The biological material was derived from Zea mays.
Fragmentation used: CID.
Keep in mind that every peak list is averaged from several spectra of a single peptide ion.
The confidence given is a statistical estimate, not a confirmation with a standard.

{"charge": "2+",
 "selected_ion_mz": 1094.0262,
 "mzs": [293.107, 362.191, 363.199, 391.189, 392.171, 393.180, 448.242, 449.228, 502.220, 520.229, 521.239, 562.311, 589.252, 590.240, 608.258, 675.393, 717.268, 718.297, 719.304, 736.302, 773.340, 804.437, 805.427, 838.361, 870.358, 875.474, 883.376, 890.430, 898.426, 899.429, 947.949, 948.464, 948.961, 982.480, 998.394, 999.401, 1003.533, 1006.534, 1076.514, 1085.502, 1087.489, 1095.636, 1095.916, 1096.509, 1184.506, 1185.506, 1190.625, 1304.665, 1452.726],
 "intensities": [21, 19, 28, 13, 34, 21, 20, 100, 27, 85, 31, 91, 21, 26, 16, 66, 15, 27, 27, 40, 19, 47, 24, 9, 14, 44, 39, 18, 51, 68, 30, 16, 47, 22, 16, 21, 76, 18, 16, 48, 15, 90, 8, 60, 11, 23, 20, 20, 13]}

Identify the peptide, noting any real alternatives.
EYVQSEFDSVQAEIISTNK
Confidence in the match: 0.99

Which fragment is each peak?
b2: 293.107
y3: 362.191
internal-YVQ: 391.189
b3: 392.171
y4: 449.228
b4-H2O: 502.220
b4: 520.229
b4 iso1: 521.239
y5: 562.311
b5-H2O: 589.252
b5-NH3: 590.240
y6: 675.393
b6-H2O: 718.297
b6-NH3: 719.304
b6: 736.302
y7: 804.437
y7 iso1: 805.427
y8: 875.474
b7: 883.376
y16++: 898.426
y17++: 947.949
y17++ iso1: 948.464
b8: 998.394
y9: 1003.533
parent-NH3++: 1085.502
b10: 1184.506
y12: 1304.665

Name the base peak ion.
m/z 449.228 is labelled y4, which refers to the last 4 residues (STNK), charge 1+.

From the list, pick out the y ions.
y3, y4, y5, y6, y7, y8, y9, y12, y16 and y17.